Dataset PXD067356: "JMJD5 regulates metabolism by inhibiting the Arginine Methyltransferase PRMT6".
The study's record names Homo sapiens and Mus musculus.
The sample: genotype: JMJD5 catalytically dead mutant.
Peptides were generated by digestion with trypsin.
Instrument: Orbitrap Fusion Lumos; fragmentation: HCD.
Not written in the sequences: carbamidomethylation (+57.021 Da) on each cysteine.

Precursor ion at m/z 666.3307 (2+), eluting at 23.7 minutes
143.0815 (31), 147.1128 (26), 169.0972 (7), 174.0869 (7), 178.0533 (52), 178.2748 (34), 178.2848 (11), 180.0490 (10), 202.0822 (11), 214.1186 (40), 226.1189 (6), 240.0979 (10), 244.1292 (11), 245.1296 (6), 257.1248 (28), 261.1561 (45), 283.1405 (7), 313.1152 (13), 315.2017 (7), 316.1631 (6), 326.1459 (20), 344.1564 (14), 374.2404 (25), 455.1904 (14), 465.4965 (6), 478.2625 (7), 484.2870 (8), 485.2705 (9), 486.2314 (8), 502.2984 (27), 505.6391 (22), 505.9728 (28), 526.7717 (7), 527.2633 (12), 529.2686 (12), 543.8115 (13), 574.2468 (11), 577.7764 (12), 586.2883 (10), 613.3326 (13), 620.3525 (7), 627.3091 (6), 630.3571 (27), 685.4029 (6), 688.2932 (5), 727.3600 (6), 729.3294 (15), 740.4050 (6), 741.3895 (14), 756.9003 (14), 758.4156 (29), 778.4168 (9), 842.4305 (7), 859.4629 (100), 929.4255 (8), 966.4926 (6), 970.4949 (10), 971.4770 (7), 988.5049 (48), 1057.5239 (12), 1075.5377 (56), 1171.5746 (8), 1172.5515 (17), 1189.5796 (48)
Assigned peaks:
y1 +K 147.1128
y2 +N 261.1561
y3 +L 374.2404
y4 +Q 502.2984
y5 +Q 630.3571
y6 +Q 758.4156
y7 +T 859.4629
y8 +E 988.5049
y9 +S 1075.5377
y10 +N 1189.5796
b1 +(+43.01)-V 143.0815
b2 +N 257.1248
b3 +S 344.1564
b5 +ET 574.2468
y2-17 244.1292
y4-18 484.2870
y4-17 485.2705
y5-17 613.3326
y6-17 741.3895
y7-17 842.4305
y8-18 970.4949
y8-17 971.4770
y9-18 1057.5239
y9-18(2+) 529.2686
y10-18 1171.5746
y10-17 1172.5515
y10-18(2+) 586.2883
b2-17 240.0979
b3-18 326.1459
b4-18 455.1904
a3 316.1631
internal NS-28 174.0869
internal NS 202.0822
internal TQQQ 486.2314
Match: (+43.01)-VNSETQQQLNK 85%
Mods: carbamylation on the N-terminus
Mass error: -0.6 ppm
Cleavages seen: 10 of 10
Residues the ladder does not order: none